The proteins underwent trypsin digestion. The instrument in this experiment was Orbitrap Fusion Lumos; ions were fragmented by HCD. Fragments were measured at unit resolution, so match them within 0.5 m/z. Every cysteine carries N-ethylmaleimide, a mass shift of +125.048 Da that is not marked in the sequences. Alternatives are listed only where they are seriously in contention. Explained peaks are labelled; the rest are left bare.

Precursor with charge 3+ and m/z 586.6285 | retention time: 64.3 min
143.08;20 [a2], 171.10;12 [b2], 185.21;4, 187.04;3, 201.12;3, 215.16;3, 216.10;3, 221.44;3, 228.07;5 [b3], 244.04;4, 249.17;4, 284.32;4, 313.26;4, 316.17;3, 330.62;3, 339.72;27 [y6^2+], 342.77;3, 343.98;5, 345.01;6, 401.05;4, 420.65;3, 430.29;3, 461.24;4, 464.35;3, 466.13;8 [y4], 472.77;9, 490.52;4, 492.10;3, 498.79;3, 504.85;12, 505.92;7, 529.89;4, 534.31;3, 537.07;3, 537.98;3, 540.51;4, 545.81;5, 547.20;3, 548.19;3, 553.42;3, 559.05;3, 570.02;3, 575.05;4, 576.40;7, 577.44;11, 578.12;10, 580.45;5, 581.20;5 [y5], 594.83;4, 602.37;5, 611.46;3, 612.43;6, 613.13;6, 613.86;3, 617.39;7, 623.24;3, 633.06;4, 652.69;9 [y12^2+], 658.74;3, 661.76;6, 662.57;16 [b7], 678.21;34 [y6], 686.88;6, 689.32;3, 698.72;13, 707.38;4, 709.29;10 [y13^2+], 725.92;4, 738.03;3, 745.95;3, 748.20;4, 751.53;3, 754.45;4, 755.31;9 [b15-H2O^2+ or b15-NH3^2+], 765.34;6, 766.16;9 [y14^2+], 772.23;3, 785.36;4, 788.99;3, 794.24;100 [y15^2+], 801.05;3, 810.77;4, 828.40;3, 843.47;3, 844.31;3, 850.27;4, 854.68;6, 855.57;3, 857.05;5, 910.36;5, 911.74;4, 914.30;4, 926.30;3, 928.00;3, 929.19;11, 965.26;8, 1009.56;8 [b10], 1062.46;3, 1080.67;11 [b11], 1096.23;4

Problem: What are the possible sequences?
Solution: AVGLIAHMDTAPDFSGR - 99%